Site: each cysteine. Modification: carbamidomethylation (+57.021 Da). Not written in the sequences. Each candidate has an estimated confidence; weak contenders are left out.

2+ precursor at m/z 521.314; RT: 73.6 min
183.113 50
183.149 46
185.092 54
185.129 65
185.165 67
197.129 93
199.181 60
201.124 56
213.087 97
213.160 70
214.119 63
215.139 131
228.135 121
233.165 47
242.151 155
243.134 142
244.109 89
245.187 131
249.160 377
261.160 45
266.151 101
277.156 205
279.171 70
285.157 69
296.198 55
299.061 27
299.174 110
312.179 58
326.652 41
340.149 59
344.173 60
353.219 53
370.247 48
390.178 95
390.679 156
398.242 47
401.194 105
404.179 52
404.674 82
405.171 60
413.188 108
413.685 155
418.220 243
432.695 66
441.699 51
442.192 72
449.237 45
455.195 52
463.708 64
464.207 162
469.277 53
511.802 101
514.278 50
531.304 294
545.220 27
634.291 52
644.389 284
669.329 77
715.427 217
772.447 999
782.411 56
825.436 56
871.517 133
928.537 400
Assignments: y3 +GWR (418.220) | y4 +I (531.304) | y5 +L (644.389) | y6 +A (715.427) | y7 +G (772.447) | y8 +V (871.517) | y9 +G (928.537) | b5 (398.242) | y2-NH3 (344.173) | y3-NH3 (401.194) | y4-NH3 (514.278) | a5 (370.247) | internal-GVG (214.119) | internal-VGA (228.135) | internal-GAL (242.151) | internal-GVGA (285.157)
Peptide: LGVGALIGWR
Certainty: 0.99
Calculated monoisotopic mass: 1040.6131 Da
Matched intensity: 45%
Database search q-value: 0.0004
Measured neutral mass: 1040.613 Da
Cleavage: one end was not made by the enzyme
Order not fixed by the main ion series: G8-R10

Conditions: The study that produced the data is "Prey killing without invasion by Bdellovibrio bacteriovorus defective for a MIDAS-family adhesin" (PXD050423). Proteins were digested with trypsin. The spectra come from Q Exactive, and fragmentation was by HCD.